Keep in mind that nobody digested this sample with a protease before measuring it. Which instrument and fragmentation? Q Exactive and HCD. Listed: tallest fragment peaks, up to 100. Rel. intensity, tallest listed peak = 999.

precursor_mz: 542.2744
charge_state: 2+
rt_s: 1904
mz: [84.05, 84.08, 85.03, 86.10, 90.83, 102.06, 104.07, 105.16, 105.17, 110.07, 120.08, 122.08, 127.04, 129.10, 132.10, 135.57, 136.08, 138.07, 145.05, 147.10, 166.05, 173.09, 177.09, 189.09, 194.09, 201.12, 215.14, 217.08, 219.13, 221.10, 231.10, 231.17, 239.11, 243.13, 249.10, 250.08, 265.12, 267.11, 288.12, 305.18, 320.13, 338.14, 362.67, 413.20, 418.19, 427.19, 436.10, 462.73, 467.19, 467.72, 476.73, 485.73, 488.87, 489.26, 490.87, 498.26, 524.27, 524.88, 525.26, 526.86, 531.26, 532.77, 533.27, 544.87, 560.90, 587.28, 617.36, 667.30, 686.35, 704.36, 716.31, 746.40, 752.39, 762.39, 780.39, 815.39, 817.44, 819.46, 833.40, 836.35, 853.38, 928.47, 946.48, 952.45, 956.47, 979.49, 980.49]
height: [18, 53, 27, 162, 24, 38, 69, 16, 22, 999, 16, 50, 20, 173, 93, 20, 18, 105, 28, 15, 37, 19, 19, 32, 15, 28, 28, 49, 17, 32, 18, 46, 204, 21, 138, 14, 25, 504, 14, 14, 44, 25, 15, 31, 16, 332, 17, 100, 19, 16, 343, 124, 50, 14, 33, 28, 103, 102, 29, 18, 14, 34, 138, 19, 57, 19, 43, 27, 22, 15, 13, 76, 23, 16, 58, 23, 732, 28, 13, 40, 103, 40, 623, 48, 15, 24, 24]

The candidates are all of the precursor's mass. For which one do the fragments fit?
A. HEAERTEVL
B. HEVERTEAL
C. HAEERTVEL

HEAERTEVL, choice A. b and y ions matched: 14 for A, 6 for B and 9 for C.

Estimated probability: 0.99
Peaks accounted for:
- 84.05: E-H2O immonium
- 86.10: L/I immonium
- 102.06: E immonium
- 110.07: H immonium
- 132.10: y(1)
- 231.10: int TE
- 231.17: y(2)
- 239.11: a(2)
- 249.10: b(2)-H2O
- 267.11: b(2)
- 320.13: b(3)-H2O
- 338.14: b(3)
- 362.67: b(6)(2+)
- 418.19: b(7)-H2O(2+)
- 427.19: b(7)(2+)
- 467.19: b(4)
- 467.72: b(8)-H2O(2+)
- 476.73: b(8)(2+)
- 533.27: precursor-H2O(2+)
- 617.36: y(5)
- 746.40: y(6)
- 817.44: y(7)
- 836.35: b(7)-NH3
- 853.38: b(7)
- 928.47: y(8)-H2O
- 946.48: y(8)
- 952.45: b(8)